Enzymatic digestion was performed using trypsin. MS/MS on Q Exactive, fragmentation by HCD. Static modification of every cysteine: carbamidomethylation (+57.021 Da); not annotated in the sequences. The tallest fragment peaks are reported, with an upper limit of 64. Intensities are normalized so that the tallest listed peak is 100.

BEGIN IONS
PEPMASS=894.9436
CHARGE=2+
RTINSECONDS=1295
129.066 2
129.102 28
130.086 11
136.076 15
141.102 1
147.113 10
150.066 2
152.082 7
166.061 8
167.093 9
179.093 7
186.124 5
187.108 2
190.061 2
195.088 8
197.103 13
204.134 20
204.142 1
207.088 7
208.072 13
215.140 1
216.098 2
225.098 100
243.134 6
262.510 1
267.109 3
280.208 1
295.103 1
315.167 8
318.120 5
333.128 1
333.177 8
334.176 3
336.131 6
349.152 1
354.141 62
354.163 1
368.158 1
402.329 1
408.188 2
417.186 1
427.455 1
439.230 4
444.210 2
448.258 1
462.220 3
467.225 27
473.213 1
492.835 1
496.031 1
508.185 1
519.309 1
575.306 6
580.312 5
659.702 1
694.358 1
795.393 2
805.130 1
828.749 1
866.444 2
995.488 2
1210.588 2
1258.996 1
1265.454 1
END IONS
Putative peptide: SHELISQAQGYLEEGK (prob. 99%)
PTMs: none | Molecular formula: C77H121N21O28 | Calculated mass: 1787.8690 Da | Mass error: +2.0 ppm | Explained intensity: 79% | Residues the ladder does not order: S1-H2, S6-Q7, Q9-Y11
Annotated peaks:
129.102,y1-H2O
130.086,y1-NH3
136.076,imm(Y)
147.113,y1
186.124,y2-H2O
187.108,y2-NH3
197.103,a2
204.134,y2
207.088,b2-H2O
215.140,EL-CO internal
216.098,SQ internal
225.098,b2
243.134,EL internal
267.109,HE internal
315.167,y3-H2O
333.177,y3
334.176,GYL internal
336.131,b3-H2O
349.152,QGY internal
354.141,b3
439.230,a4
444.210,y4-H2O
462.220,y4
467.225,b4
575.306,y5
580.312,b5
795.393,b7
866.444,b8